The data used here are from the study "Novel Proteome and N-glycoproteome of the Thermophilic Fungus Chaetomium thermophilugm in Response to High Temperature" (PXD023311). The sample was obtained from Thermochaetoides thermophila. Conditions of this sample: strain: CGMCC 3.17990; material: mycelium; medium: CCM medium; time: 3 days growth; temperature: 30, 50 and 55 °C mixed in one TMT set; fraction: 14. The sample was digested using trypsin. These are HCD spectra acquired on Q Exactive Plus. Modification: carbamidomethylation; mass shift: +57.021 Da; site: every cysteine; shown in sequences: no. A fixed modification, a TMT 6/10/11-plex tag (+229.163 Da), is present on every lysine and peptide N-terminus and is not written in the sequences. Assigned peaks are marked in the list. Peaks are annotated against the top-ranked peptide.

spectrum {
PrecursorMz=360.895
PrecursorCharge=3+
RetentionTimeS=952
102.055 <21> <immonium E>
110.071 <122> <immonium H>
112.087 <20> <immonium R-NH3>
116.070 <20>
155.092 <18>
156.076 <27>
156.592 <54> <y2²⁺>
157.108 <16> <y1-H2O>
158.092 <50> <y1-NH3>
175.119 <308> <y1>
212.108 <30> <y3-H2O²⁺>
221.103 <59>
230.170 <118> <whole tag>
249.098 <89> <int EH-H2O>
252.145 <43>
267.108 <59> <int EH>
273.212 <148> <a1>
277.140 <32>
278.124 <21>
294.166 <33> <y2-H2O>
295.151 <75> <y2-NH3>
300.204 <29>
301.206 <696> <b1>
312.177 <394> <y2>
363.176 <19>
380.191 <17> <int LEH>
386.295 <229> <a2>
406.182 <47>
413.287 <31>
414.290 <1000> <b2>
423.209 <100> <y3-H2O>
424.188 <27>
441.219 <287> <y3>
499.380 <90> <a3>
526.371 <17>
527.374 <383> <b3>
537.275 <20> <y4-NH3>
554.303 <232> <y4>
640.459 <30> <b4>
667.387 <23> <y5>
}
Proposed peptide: ALLLEHR
Probability: 0.99
Modifications: only the fixed ones | Molecular formula: C46[13C]4H86N13[15N]O12 | Calculated monoisotopic mass: 1079.6654 Da | Cleavages seen: 6 of 6 | Organism: Chaetomium thermophilum | Order not shown by the fragments: none